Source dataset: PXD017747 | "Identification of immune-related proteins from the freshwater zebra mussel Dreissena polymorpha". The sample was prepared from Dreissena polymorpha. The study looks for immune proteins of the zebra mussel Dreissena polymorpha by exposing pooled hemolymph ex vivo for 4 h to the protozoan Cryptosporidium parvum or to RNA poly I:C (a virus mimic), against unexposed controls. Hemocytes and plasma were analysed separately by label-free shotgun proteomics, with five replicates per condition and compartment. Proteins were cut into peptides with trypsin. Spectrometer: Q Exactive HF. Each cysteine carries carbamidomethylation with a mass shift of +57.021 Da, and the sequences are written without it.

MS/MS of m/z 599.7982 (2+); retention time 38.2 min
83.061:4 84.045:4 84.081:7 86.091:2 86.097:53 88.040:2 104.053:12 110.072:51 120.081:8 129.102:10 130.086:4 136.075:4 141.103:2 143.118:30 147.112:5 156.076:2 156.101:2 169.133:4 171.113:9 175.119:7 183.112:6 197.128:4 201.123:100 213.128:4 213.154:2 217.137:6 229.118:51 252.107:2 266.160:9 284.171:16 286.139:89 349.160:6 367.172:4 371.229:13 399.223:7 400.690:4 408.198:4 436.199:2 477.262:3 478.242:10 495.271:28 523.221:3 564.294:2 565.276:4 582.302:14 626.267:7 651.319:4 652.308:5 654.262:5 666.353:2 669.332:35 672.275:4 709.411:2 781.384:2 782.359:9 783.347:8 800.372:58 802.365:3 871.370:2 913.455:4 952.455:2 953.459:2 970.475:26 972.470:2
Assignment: DLGIMSSPNHK [very strong]
Mods: none
Formula: C50H83N15O17S
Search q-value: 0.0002
Precursor neutral mass: 1197.582 Da
Stretches of unproven order: D1-L2, P8-N9
Ions assigned: 201.123 = a2+, 286.139 = b3+, 800.372 = y7+, 86.097 = imm(L/I), 229.118 = b2+, 110.072 = imm(H), 669.332 = y6+, 143.118 = int(LG-CO), 495.271 = y4+, 970.475 = y9+, 284.171 = y2+, 582.302 = y5+, 371.229 = a4+, 104.053 = imm(M), 129.102 = y1-H2O+, 478.242 = y4-NH3+, 266.160 = y2-H2O+, 171.113 = int(LG), 782.359 = y7-H2O+, 783.347 = y7-NH3+, 399.223 = b4+, 84.081 = imm(K-NH3), 349.160 = int(PNH), 652.308 = y6-NH3+, 147.112 = y1+, 651.319 = y6-H2O+, 400.690 = y7++, 913.455 = y8+, 565.276 = y5-NH3+, 130.086 = y1-NH3+, 88.040 = a1+, 252.107 = int(NH), 564.294 = y5-H2O+